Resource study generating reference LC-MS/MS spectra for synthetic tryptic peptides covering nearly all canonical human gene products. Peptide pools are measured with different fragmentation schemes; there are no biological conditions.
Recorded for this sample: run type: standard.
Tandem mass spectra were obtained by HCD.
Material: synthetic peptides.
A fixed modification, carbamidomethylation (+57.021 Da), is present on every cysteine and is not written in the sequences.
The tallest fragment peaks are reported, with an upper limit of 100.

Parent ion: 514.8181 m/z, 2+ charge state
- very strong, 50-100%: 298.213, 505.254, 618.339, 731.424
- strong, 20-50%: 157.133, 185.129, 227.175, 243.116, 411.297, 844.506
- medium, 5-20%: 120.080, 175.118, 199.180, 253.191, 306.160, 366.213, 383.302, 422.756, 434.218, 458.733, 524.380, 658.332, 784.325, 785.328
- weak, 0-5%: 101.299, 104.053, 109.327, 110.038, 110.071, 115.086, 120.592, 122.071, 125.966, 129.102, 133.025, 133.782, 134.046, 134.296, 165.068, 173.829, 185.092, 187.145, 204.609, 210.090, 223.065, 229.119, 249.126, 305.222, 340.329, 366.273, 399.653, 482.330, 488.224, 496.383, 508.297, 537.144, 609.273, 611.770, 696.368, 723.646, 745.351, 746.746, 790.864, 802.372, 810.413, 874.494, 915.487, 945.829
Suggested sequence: ALILLAQMR
Reliability: confident
Modified residues: none
Elemental formula: C46H85N13O11S
Theoretical neutral mass: 1027.6212 Da
Error: +0.4 ppm
Intensity explained: 74%
Order taken from the database: A1-L2
Fragment annotation:
mz,ion
104.053,imm. M
157.133,a2
175.118,y1
185.129,b2
199.180,internal-LI-CO
227.175,internal-LI
298.213,b3
306.160,y2
366.213,y6^2
383.302,a4
411.297,b4
422.756,y7^2
434.218,y3
488.224,y4-NH3
496.383,a5
505.254,y4
524.380,b5
618.339,y5
731.424,y6
844.506,y7